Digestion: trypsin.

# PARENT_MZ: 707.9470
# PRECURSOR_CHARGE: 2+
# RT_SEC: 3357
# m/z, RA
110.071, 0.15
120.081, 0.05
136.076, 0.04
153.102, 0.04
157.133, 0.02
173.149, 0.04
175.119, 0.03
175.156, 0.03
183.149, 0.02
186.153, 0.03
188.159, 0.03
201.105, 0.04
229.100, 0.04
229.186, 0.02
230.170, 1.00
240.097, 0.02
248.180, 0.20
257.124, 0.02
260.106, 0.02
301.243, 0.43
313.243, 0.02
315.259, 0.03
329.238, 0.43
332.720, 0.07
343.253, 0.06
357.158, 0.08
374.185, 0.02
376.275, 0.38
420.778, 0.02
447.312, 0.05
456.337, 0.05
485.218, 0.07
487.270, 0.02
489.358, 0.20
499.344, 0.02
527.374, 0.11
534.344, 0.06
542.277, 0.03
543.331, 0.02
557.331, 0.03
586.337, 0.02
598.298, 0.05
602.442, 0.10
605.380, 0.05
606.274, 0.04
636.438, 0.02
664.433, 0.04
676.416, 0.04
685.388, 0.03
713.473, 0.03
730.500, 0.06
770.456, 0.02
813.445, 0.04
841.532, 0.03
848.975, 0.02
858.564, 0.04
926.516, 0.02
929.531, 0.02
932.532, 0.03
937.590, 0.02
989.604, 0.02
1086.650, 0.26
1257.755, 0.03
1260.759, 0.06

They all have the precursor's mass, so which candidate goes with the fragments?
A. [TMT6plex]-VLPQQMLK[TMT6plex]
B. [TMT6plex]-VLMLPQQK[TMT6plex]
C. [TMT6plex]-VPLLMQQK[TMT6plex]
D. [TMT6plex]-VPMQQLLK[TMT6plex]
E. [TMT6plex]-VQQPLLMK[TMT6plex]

Answer: D
Counting the matched b and y ions gives 5 for A, 3 for B, 4 for C, 11 for D and 3 for E.

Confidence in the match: confident, 99%
What each peak is: y1 +K[TMT6plex] 376.275, y2 +L 489.358, y3 +L 602.442, y4 +Q 730.500, y5 +Q 858.564, y6 +M 989.604, y7 +P 1086.650, b1 +[TMT6plex]-V 329.238, b3 +PM 557.331, b4 +Q 685.388, b5 +Q 813.445, y4-NH3 713.473, y5-NH3 841.532, a1 301.243, PM-CO internal 201.105, PM internal 229.100, QQ internal 257.124, MQ internal 260.106, PMQ internal 357.158, PMQQ internal 485.218, PMQQL internal 598.298, intact tag 230.170